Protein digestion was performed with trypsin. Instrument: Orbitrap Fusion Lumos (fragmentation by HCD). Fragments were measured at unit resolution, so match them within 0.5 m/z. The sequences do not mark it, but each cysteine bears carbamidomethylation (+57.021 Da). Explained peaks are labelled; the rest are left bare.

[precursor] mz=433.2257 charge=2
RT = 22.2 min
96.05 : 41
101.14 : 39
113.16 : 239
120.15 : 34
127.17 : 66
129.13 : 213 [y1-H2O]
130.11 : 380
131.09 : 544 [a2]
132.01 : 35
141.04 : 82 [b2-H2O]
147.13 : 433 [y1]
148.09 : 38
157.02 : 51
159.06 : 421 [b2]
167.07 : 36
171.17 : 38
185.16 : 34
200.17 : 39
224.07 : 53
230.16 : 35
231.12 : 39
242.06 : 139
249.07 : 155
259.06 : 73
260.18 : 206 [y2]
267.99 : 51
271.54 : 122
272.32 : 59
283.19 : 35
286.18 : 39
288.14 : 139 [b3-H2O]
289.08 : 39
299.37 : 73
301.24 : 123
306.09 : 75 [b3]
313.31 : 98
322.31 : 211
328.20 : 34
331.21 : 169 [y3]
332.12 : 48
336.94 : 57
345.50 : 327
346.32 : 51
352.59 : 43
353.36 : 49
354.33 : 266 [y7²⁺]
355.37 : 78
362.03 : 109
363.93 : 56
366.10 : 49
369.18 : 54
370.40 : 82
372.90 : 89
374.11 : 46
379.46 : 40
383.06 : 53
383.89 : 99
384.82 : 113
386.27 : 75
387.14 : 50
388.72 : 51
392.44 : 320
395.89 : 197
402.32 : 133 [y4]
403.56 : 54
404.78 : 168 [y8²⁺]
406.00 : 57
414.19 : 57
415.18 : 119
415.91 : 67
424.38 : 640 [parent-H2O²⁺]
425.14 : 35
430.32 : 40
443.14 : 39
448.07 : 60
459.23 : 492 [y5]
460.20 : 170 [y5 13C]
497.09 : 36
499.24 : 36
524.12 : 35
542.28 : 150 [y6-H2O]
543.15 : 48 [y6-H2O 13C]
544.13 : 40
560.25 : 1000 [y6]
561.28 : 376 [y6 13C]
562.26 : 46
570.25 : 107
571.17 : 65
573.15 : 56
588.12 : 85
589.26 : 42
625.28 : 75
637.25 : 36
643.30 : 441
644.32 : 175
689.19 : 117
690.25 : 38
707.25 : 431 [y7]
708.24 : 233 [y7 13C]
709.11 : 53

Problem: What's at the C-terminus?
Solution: K, that is, lysine.

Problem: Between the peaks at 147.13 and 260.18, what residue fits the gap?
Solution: The gap amounts to 113.05; the matching residue is leucine or isoleucine (L/I) at residue mass 113.08.

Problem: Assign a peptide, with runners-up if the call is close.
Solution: GTM[Oxidation]TGAALK
How sure: 0.99
Other possibilities: none

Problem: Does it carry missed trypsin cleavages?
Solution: There are none.

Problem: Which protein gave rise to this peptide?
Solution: Matrilin-1 (MATN1, A0A4X1SK61), residues 351 to 359.

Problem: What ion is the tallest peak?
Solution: The ion at m/z 560.25 is y6, corresponding to the last 6 residues (TGAALK), charge 1+.